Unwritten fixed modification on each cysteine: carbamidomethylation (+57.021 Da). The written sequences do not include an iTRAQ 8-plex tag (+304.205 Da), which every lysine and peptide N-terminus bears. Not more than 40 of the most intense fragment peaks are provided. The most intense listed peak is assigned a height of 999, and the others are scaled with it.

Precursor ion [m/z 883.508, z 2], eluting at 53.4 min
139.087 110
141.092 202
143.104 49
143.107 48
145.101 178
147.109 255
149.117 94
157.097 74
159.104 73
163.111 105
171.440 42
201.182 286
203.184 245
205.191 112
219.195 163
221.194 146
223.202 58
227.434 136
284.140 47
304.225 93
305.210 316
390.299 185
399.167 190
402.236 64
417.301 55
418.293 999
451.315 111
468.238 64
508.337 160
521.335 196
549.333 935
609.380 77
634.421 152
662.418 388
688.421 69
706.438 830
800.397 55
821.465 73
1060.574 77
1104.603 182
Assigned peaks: 451.315 y1 +K | 508.337 y2 +G | 609.380 y3 +T | 706.438 y4 +P | 821.465 y5 +D | 1104.603 y7 +PW | 418.293 b1 +I | 549.333 b2 +M | 662.418 b3 +L | 1060.574 b6 +PWD | 688.421 y4-18 | 402.236 y5-18(2+) | 390.299 a1 | 521.335 a2 | 634.421 a3 | 284.140 internal PW | 399.167 internal PWD | 305.210 tag ion
Top candidate: IMLPWDPTGK
Confidence: secure, 99%
PTMs: only the fixed ones
Chemical formula: C68[13C]14H132N18[15N]2O20S
Monoisotopic mass: 1765.0058 Da
Matched intensity: 66%
Cleavages seen: 8 of 9
Neutral mass: 1765.001 Da

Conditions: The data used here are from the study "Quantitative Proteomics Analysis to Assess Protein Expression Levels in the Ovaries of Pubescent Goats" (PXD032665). Sample species: Capra hircus. Sample details: strain: Anhui white goat; material: ovary; itraq mix: prepubertal and pubertal ovaries. Proteolysis: trypsin. The peptides were measured on Q Exactive HF.